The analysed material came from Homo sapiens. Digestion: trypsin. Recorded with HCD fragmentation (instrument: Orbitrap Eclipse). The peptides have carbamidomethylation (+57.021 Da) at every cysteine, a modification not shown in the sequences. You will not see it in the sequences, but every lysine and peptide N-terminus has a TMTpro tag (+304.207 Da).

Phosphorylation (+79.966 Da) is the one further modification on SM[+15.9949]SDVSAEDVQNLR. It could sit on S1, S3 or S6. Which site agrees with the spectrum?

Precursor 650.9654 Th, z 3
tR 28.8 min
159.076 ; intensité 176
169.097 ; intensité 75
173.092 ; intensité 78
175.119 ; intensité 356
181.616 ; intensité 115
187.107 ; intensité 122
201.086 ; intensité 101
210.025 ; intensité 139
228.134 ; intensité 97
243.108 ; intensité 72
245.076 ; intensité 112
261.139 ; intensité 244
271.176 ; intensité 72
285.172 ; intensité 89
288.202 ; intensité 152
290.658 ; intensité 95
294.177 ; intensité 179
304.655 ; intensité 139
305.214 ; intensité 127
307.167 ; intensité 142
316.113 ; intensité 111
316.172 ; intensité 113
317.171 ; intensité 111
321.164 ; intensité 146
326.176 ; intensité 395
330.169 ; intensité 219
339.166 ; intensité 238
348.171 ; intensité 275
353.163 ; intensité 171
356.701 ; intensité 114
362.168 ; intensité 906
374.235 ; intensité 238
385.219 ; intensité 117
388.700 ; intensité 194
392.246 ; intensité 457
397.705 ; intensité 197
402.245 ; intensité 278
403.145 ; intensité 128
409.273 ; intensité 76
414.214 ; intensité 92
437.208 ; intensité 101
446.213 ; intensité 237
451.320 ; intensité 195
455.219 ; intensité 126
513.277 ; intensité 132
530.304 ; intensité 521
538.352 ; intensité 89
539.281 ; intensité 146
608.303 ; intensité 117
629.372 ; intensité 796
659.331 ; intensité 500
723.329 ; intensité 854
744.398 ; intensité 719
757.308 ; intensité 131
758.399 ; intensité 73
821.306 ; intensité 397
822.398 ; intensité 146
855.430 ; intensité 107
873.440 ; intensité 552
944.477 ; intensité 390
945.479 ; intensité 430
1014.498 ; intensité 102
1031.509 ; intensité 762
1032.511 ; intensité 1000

For b1 at 392.246 and b2 at 539.281, S3 gives a match and placement on S1 gives none. When tested against b4 at 821.306 and y9 at 1031.509, the placement at S3 holds and the placement at S6 does not. Modified at S3: SM[+15.9949]S[+79.9663]DVSAEDVQNLR.

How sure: 95%
Fragment matches: SA internal at 159.076, VS-H2O internal at 169.097, AE-CO internal at 173.092, y1 at 175.119, VS internal at 187.107, AE internal at 201.086, VQ internal at 228.134, QN internal at 243.108, ED internal at 245.076, y2-NH3 at 271.176, y2 at 288.202, tag ion at 305.214, AED internal at 316.113, y3-NH3 at 385.219, b1 at 392.246, y3 at 402.245, SAED internal at 403.145, y4-NH3 at 513.277, y4 at 530.304, b2 at 539.281, b3-H3PO4 at 608.303, y5 at 629.372, b4-H3PO4 at 723.329, y6 at 744.398, b4-CH4SO at 757.308, b4 at 821.306, b5-H3PO4 at 822.398, y7-H2O at 855.430, y7 at 873.440, y8 at 944.477, y8 13C at 945.479, y9 at 1031.509